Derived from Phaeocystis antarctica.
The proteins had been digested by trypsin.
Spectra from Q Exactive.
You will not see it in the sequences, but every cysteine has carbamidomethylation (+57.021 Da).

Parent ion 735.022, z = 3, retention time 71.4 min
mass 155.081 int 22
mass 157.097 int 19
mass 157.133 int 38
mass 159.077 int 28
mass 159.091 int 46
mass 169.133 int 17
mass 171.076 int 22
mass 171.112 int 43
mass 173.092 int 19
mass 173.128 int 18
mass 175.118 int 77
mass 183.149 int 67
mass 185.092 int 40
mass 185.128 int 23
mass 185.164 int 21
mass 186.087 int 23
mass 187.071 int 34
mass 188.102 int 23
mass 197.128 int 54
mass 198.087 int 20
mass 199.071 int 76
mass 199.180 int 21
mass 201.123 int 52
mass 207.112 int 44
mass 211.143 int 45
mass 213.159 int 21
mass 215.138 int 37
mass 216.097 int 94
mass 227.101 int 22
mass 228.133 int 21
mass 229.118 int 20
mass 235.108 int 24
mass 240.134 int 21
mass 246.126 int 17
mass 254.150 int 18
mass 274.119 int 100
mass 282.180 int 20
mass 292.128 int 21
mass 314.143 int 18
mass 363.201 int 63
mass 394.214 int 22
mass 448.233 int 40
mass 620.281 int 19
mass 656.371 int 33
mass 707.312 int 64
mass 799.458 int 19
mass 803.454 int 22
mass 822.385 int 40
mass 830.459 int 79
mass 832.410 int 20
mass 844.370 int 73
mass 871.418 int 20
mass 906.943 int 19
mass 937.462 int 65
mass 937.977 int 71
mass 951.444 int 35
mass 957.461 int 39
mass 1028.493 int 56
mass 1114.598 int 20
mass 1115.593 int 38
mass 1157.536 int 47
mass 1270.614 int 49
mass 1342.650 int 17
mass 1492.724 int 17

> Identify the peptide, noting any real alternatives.
FSGVAGTNQALEALHSGDCLR
Match confidence: high

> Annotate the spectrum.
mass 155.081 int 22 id none
mass 157.097 int 19 id none
mass 157.133 int 38 id none
mass 159.077 int 28 id none
mass 159.091 int 46 id none
mass 169.133 int 17 id none
mass 171.076 int 22 id none
mass 171.112 int 43 id none
mass 173.092 int 19 id none
mass 173.128 int 18 id none
mass 175.118 int 77 id y1+
mass 183.149 int 67 id none
mass 185.092 int 40 id none
mass 185.128 int 23 id none
mass 185.164 int 21 id none
mass 186.087 int 23 id none
mass 187.071 int 34 id none
mass 188.102 int 23 id none
mass 197.128 int 54 id none
mass 198.087 int 20 id none
mass 199.071 int 76 id none
mass 199.180 int 21 id none
mass 201.123 int 52 id none
mass 207.112 int 44 id a2+
mass 211.143 int 45 id none
mass 213.159 int 21 id none
mass 215.138 int 37 id none
mass 216.097 int 94 id none
mass 227.101 int 22 id none
mass 228.133 int 21 id internal-GVA
mass 229.118 int 20 id none
mass 235.108 int 24 id b2+
mass 240.134 int 21 id none
mass 246.126 int 17 id none
mass 254.150 int 18 id none
mass 274.119 int 100 id b3-H2O+
mass 282.180 int 20 id none
mass 292.128 int 21 id b3+
mass 314.143 int 18 id internal-NQA
mass 363.201 int 63 id none
mass 394.214 int 22 id none
mass 448.233 int 40 id y3+
mass 620.281 int 19 id y5+
mass 656.371 int 33 id none
mass 707.312 int 64 id y6+
mass 799.458 int 19 id none
mass 803.454 int 22 id none
mass 822.385 int 40 id none
mass 830.459 int 79 id none
mass 832.410 int 20 id none
mass 844.370 int 73 id y7+
mass 871.418 int 20 id y16++
mass 906.943 int 19 id y17++
mass 937.462 int 65 id none
mass 937.977 int 71 id none
mass 951.444 int 35 id none
mass 957.461 int 39 id y8+
mass 1028.493 int 56 id y9+
mass 1114.598 int 20 id none
mass 1115.593 int 38 id none
mass 1157.536 int 47 id y10+
mass 1270.614 int 49 id y11+
mass 1342.650 int 17 id b14-NH3+
mass 1492.724 int 17 id none

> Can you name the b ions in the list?
b2 and b3.

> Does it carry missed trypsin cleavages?
The peptide contains none.

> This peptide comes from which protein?
S-(hydroxymethyl)glutathione dehydrogenase (PANT1444_LOCUS21744, A0A7S0I671), residues 345 to 365 (not unique: other genes encoding it, 1).

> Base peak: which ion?
m/z 274.119 is b3-H2O+: the first 3 residues (FSG), charge 1+ after loss of water.